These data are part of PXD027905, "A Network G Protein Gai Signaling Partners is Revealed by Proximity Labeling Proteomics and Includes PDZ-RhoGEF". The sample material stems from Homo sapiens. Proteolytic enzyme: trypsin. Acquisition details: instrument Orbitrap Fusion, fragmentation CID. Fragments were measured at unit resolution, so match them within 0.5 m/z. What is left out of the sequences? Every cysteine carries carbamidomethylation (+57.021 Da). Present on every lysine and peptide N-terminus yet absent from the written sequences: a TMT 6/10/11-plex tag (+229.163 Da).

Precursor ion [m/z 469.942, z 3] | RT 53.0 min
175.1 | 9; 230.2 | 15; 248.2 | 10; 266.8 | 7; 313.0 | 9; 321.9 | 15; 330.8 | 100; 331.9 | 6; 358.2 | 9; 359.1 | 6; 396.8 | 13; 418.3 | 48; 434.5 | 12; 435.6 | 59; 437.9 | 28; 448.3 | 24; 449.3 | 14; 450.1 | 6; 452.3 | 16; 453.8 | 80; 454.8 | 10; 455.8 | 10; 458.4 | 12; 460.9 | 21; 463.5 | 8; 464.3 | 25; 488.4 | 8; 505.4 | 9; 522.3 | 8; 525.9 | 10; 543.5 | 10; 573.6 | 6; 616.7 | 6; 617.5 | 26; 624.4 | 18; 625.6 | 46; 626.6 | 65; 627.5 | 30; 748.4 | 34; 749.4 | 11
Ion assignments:
ion	m/z
y1	175.1
y2++	266.8
y3++	330.8
b1	358.2
y5++	452.3
precursor-H2O+++	464.3
b2	505.4
y6++	525.9
b6++	617.5
b4	748.4
b4 M+1	749.4
Match: QFQDQKR (highly likely)
Modifications: only the fixed ones
Chemical formula: C56[13C]8H104N16[15N]2O17
Calculated mass: 1406.8036 Da
Intensity explained: 30%
Backbone bonds with an ion: 5 of 6
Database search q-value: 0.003
Species: Homo sapiens
Precursor neutral mass: 1406.804 Da